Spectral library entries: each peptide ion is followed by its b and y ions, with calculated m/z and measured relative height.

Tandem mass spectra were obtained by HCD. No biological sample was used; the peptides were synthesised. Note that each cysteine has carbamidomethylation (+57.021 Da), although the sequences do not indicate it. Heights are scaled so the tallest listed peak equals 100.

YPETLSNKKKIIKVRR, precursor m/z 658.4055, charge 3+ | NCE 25
{175.119, 16}[y1] {261.123, 19}[b2]
{390.166, 18}[b3] {491.214, 7}[b4]
{520.874, 5}[y8 2+] {558.383, 5}[y4]
{584.922, 4}[y9 2+] {641.943, 12}[y10 2+]
{651.874, 5}[b11 2+] {685.459, 48}[y11 2+]
{742.001, 38}[y12 2+] {772.464, 4}[b13 2+]
{792.525, 59}[y13 2+] {857.047, 100}[y14 2+]
{900.049, 17}[b15 2+] {905.573, 40}[y15 2+]

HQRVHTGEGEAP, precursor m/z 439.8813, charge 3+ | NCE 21
{116.071, 38}[y1] {187.108, 7}[y2]
{473.236, 3}[b8 2+] {501.747, 2}[b9 2+]
{566.268, 47}[b10 2+] {601.787, 100}[b11 2+]
{658.353, 1}[b5]

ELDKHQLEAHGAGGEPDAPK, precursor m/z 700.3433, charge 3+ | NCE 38
{147.113, 25}[y1] {243.134, 4}[b2]
{244.166, 100}[y2] {312.161, 1}[b5 2+]
{315.203, 32}[y3] {358.161, 1}[b3]
{430.230, 3}[y4] {486.256, 1}[b4]
{518.246, 11}[y11 2+] {527.282, 38}[y5]
{553.765, 4}[y12 2+] {601.302, 5}[b10 2+]
{623.315, 3}[b5] {629.812, 4}[b11 2+]
{656.325, 5}[y6] {665.331, 4}[b12 2+]
{674.828, 1}[y14 2+] {693.842, 1}[b13 2+]
{713.346, 6}[y7] {722.352, 5}[b14 2+]
{751.373, 8}[b6] {770.368, 15}[y8]
{786.874, 9}[b15 2+] {807.387, 6}[y16 2+]
{835.400, 1}[b16 2+] {841.405, 10}[y9]
{864.457, 2}[b7] {892.914, 5}[b17 2+]
{898.427, 33}[y10] {928.948, 3}[y18 2+]
{993.500, 5}[b8] {1035.485, 8}[y11]
{1064.537, 6}[b9] {1106.522, 3}[y12]
{1201.596, 1}[b10] {1235.565, 1}[y13]
{1348.649, 1}[y14]

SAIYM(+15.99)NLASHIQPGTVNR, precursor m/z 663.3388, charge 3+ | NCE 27
{159.076, 14}[b2] {175.119, 4}[y1]
{272.160, 29}[b3] {322.180, 10}[y6 2+]
{388.230, 2}[y3] {435.224, 3}[b4]
{511.281, 4}[y9 2+] {546.299, 4}[y5]
{552.761, 3}[b10 2+] {554.797, 6}[y10 2+]
{590.315, 21}[y11 2+] {643.352, 57}[y6]
{646.857, 12}[y12 2+] {703.879, 38}[y13 2+]
{771.411, 14}[y7] {777.396, 57}[y14 2+]
{809.386, 4}[b7] {850.427, 8}[b16 2+]
{858.928, 100}[y15 2+] {884.495, 8}[y8]
{915.470, 15}[y16 2+] {1108.586, 3}[y10]
{1179.623, 3}[y11]

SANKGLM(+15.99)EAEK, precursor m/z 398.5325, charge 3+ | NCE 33
{147.113, 96}[y1] {159.076, 84}[b2]
{273.119, 2}[b3] {276.155, 33}[y2]
{347.193, 50}[y3] {401.214, 6}[b4]
{458.236, 45}[b5] {461.239, 45}[y8 2+]
{476.235, 41}[y4] {518.261, 27}[y9 2+]
{524.242, 3}[b10 2+] {553.779, 10}[y10 2+]
{571.320, 20}[b6] {623.271, 29}[y5]
{718.355, 4}[b7] {736.355, 16}[y6]
{793.376, 100}[y7] {921.471, 7}[y8]

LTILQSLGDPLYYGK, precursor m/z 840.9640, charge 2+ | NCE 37
{147.113, 12}[y1] {204.134, 57}[y2]
{215.139, 71}[b2] {328.223, 30}[b3]
{367.198, 83}[y3] {441.307, 7}[b4]
{530.261, 59}[y4] {569.366, 1}[b5]
{643.345, 6}[y5] {656.398, 1}[b6]
{740.398, 100}[y6] {855.425, 5}[y7]
{912.446, 13}[y8] {941.530, 1}[b9]
{1025.530, 6}[y9] {1112.562, 12}[y10]
{1240.621, 2}[y11] {1353.705, 2}[y12]

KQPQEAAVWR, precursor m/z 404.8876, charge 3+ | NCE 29
{175.119, 32}[y1] {230.637, 6}[y3 2+]
{257.161, 10}[b2] {266.156, 7}[y4 2+]
{306.161, 3}[b5 2+] {341.680, 2}[b6 2+]
{354.214, 3}[b3] {361.198, 65}[y2]
{460.267, 73}[y3] {478.751, 2}[y8 2+]
{531.304, 100}[y4] {602.341, 41}[y5]
{611.315, 30}[b5] {682.352, 10}[b6]
{731.383, 16}[y6] {753.389, 6}[b7]

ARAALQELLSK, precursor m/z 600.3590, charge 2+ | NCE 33
{147.113, 28}[y1] {228.146, 3}[b2]
{234.145, 77}[y2] {242.156, 2}[b5 2+]
{299.183, 1}[b3] {306.185, 12}[b6 2+]
{347.229, 24}[y3] {370.220, 4}[b4]
{370.706, 30}[b7 2+] {427.248, 8}[b8 2+]
{460.313, 11}[y4] {483.304, 14}[b5]
{483.790, 1}[b9 2+] {527.306, 3}[b10 2+]
{564.840, 1}[y10 2+] {589.356, 4}[y5]
{611.362, 22}[b6] {717.414, 2}[y6]
{740.405, 100}[b7] {830.498, 2}[y7]
{853.489, 65}[b8] {901.535, 5}[y8]
{966.573, 38}[b9] {972.572, 4}[y9]
{1053.605, 13}[b10]

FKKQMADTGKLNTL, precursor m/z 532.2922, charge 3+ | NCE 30
{132.102, 81}[y1] {233.150, 61}[y2]
{276.171, 37}[b2] {294.689, 13}[y5 2+]
{332.186, 16}[b5 2+] {367.705, 66}[b6 2+]
{373.724, 7}[y7 2+] {404.266, 7}[b3]
{425.218, 100}[b7 2+] {475.742, 22}[b8 2+]
{504.253, 8}[b9 2+] {568.300, 28}[b10 2+]
{624.842, 29}[b11 2+] {645.393, 75}[y6]
{660.353, 75}[y12 2+] {663.365, 15}[b5]
{681.864, 63}[b12 2+] {724.401, 66}[y13 2+]
{732.387, 74}[b13 2+] {734.402, 21}[b6]
{746.441, 71}[y7] {849.429, 16}[b7]
{861.468, 83}[y8] {932.505, 19}[y9]

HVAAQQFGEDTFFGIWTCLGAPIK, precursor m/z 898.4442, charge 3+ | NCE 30
{147.113, 18}[y1] {357.250, 81}[y3]
{484.733, 15}[b9 2+] {485.308, 24}[y5]
{592.770, 22}[b11 2+] {635.326, 27}[b6]
{758.423, 47}[y7] {768.349, 20}[b14 2+]
{782.394, 26}[b7] {859.471, 99}[y8]
{1045.550, 100}[y9] {1184.533, 22}[b11]
{1215.655, 51}[y11] {1331.601, 20}[b12]
{1362.724, 24}[y12] {1535.691, 18}[b14]
{1648.775, 18}[b15]

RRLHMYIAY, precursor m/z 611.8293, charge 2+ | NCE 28
{182.081, 23}[y1] {253.118, 20}[y2]
{282.180, 5}[b4 2+] {313.210, 4}[b2]
{347.700, 16}[b5 2+] {399.186, 4}[y6 2+]
{426.294, 5}[b3] {429.232, 75}[b6 2+]
{485.774, 88}[b7 2+] {521.292, 100}[b8 2+]
{529.266, 4}[y4] {563.352, 7}[b4]
{797.365, 5}[y6] {857.456, 5}[b6]
{1066.550, 5}[y8]

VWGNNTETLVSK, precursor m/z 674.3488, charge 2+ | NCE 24
{147.113, 2}[y1] {234.145, 19}[y2]
{286.155, 47}[b2] {333.213, 7}[y3]
{343.176, 4}[b3] {446.297, 3}[y4]
{457.219, 2}[b4] {503.264, 1}[y9 2+]
{547.345, 5}[y5] {571.262, 2}[b5]
{624.815, 44}[y11 2+] {672.310, 1}[b6]
{676.388, 6}[y6] {777.435, 8}[y7]
{801.353, 1}[b7] {891.478, 8}[y8]
{902.400, 1}[b8] {1005.521, 9}[y9]
{1015.484, 2}[b9] {1062.543, 100}[y10]
{1114.553, 3}[b10] {1248.622, 3}[y11]

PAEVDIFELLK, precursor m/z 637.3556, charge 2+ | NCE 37
{147.113, 37}[y1] {169.097, 100}[b2]
{260.197, 30}[y2] {298.140, 94}[b3]
{373.281, 31}[y3] {397.208, 19}[b4]
{502.324, 19}[y4] {512.235, 32}[b5]
{625.319, 15}[b6] {649.392, 31}[y5]
{762.476, 21}[y6] {772.388, 11}[b7]
{877.503, 34}[y7] {901.430, 12}[b8]
{976.571, 26}[y8] {1105.614, 27}[y9]
{1176.651, 34}[y10]